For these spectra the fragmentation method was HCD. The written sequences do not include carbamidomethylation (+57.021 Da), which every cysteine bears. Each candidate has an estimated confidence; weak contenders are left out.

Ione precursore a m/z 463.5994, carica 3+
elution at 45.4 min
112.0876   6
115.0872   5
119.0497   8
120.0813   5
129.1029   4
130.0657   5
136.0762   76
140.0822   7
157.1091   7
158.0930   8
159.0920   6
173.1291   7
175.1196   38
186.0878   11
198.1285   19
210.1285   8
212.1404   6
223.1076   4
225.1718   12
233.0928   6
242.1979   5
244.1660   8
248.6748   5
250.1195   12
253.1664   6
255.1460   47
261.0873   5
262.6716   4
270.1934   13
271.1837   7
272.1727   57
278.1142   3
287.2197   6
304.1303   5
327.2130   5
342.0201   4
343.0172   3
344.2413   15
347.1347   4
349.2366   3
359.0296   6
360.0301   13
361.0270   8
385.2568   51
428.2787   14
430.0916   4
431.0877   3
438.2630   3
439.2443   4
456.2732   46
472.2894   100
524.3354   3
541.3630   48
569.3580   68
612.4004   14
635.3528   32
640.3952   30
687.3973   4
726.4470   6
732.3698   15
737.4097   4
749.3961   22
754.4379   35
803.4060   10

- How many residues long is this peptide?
  It has 11 residues.

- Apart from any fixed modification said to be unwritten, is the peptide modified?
  No modifications to list.

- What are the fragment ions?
  y1+ +R: 175.12
y2+ +P: 272.17
y3+ +L: 385.26
y4+ +S: 472.29
y5+ +Y: 635.35
y6+ +N: 749.40
b2+ +RL: 270.19
b3+ +W: 456.27
b4+ +I: 569.36
b5+ +A: 640.40
b6+ +N: 754.44
y1-H2O+: 157.11
y1-NH3+: 158.09
y2-NH3+: 255.15
y6-NH3+: 732.37
y7-NH3+: 803.41
b2-NH3+: 253.17
b3-H2O+: 438.26
b3-NH3+: 439.24
b6-NH3+: 737.41
a2+: 242.20
a3+: 428.28
a4+: 541.36
a5+: 612.40
a6+: 726.45
int AN: 186.09
int NY-CO: 250.12
int NY: 278.11
imm. R-NH3: 112.09
imm. Y: 136.08
imm. W: 159.09

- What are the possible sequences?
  {"RLWIANYSLPR": 0.99}

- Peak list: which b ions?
  b2, b3, b4, b5 and b6.

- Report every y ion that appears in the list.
  y1, y2, y3, y4, y5 and y6.

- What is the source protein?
  U4/U6 small nuclear ribonucleoprotein Prp4 (PRPF4, O43172), residues 178 to 188.